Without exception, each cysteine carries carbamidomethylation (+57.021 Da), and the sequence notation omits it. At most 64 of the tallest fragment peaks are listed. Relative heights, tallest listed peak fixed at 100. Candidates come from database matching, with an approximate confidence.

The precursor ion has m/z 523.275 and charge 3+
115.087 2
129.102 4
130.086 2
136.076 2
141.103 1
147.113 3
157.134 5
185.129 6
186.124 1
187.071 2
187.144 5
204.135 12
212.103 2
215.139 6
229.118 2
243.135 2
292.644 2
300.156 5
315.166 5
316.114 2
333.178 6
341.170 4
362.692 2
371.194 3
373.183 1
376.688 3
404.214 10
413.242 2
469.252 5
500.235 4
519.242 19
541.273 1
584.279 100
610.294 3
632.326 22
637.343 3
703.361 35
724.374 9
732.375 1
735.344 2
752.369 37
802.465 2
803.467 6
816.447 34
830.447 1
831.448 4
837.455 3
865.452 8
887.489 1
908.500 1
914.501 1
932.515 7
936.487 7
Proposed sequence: DTRPNPALALDAEGK (prob. 0.99)
Calculated mass: 1566.8002 Da | Explained intensity: 87% | Bonds covered: 11 of 14 | From protein: FAD synthase (SMACR_04888, A0A8S8ZGE1) | Protein positions: 269-283 | Protein's organism: Sordaria macrospora | Neutral mass: 1566.803 Da | Order not fixed by the main ion series: D1-R3, P4-N5
Peak identities: y1 = 147.11, y2 = 204.14, y3 = 333.18, y4 = 404.21, y5 = 519.24, y6 = 632.33, y7 = 703.36, y8 = 816.45, y9 = 887.49, b3 = 373.18, b5 = 584.28, b5++ = 292.64, b6++ = 341.17, b7 = 752.37, b7++ = 376.69, b8 = 865.45, b9 = 936.49, y1-H2O = 129.10, y1-NH3 = 130.09, y2-H2O = 186.12, y3-H2O = 315.17, b7-NH3 = 735.34, a7 = 724.37, a8 = 837.46, a9 = 908.50, AL-CO internal = 157.13, AL internal = 185.13, DA internal = 187.07, PN internal = 212.10, LD internal = 229.12, ALD internal = 300.16, DAE internal = 316.11, ALDA internal = 371.19, LALD internal = 413.24, TRPN internal = 469.25

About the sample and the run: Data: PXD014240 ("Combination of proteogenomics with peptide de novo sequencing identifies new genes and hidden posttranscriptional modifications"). The sample analysed here came from Sordaria macrospora. Recorded for this sample: strain: R19027 (wild type); genotype: wild type; genome: PRJNA391581; material: mycelium; time: 7 days; medium: BMM liquid medium; method: trypsin digestion, pH 8. Proteolytic enzyme: trypsin.